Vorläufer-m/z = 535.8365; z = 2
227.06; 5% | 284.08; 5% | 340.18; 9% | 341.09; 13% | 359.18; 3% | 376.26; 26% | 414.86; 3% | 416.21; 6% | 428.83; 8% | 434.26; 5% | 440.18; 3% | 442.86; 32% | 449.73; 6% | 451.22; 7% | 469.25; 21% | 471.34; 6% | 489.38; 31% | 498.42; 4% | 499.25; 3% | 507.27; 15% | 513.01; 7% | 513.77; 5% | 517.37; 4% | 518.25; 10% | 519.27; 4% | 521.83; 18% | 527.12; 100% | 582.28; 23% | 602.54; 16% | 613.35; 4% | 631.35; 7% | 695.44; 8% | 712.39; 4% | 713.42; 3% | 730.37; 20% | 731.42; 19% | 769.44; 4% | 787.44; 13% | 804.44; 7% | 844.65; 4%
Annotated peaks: b2 at 227.06, y1-NH3 at 359.18, y1 at 376.26, b4-H2O at 451.22, b4 at 469.25, y2-H2O at 471.34, y2 at 489.38, parent-H2O(2+) at 527.12, b5 at 582.28, y3 at 602.54, b6 at 695.44, y5 at 844.65
Sequences that fit:
- (+42.01)-PSEILLK(+229.16), probability 85%
- (+42.01)-PSIELLK(+229.16), probability 10%
Error: -0.1 ppm
Cleavages seen: 4 of 6
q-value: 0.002
Source protein: F-box only protein 15 (FBXO15, Q8NCQ5)
Taxon: Homo sapiens
Measured neutral mass: 1069.658 Da
Stretches of unproven order: P1-S2, E3-I4

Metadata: Sample: Homo sapiens. Sample conditions: fraction: 18. Digestion enzyme: trypsin. For these measurements the instrument was Orbitrap Fusion Lumos and fragmentation was done by CID. Fragment masses are of low resolution, good to about 0.5 m/z.